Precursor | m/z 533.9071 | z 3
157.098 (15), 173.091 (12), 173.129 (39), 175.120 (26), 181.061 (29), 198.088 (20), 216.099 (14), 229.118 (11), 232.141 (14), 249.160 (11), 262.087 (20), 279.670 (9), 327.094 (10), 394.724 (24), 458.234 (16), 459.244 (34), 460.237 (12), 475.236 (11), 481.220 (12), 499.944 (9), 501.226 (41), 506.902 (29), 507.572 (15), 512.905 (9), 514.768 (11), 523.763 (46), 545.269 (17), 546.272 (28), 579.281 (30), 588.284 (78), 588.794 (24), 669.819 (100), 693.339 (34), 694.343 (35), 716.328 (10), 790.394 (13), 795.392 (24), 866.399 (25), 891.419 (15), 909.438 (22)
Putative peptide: NM(ox)YEEEINETRR
Estimated confidence: 99%
Lower-ranked matches: none
Monoisotopic mass: 1598.6995 Da
Bonds covered: 6 of 11
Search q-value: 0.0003
Organism: Mus musculus
Residues the ladder does not order: N1-M2, I7-R11
Peak labels: y1 = 175.12, b2-CH4SO = 198.09, b2 = 262.09, y6^2+ = 394.72, y7^2+ = 459.24, y8-H2O^2+ = 514.77, y8^2+ = 523.76, y9-H2O^2+ = 579.28, y9^2+ = 588.28, y10^2+ = 669.82

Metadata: The sample comes from Mus musculus. Proteolysis was carried out with trypsin. Instrument and fragmentation method: Orbitrap Exploris 480, HCD.